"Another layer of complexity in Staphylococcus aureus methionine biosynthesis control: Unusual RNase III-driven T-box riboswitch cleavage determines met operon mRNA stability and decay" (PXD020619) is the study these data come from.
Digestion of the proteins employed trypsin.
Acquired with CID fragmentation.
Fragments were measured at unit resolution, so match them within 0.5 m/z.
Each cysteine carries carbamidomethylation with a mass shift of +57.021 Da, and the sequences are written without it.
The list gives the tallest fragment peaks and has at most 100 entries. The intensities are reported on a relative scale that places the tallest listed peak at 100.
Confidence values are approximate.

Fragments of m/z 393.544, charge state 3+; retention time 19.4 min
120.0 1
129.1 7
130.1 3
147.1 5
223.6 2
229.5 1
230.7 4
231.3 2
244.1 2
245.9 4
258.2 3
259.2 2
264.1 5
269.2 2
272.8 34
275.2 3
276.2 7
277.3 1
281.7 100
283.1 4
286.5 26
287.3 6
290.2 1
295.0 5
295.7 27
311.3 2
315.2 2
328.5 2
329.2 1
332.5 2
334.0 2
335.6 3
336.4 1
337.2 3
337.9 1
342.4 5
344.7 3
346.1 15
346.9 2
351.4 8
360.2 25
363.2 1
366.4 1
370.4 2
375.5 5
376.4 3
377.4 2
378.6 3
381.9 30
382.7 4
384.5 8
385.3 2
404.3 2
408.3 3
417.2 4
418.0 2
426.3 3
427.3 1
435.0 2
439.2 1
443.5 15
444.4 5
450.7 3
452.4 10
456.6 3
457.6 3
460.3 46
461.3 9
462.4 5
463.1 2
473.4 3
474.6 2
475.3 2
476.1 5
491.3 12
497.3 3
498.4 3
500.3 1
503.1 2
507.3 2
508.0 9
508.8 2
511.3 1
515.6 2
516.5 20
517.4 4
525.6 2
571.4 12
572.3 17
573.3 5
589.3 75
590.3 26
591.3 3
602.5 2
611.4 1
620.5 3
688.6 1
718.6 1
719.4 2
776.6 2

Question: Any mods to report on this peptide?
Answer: No, none to report.

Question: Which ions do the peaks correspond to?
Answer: y1 = 147.1, y2 = 275.2, y3 = 346.1, y4 = 460.3, y5 = 589.3, y8(2+) = 452.4, y9(2+) = 516.5, b2 = 276.2, b4 = 491.3, b6 = 719.4, b6(2+) = 360.2, b7(2+) = 417.2, b6-18(2+) = 351.4, b5-18 or y5-17 = 572.3, y4+i = 461.3

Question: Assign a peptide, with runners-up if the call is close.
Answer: FKQSVENAQK 0.99

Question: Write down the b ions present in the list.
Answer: b2, b4, b6 and b7.

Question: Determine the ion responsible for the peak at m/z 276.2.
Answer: The peak at m/z 276.2 comes from b2, that is, the first 2 residues (FK), charge 1+.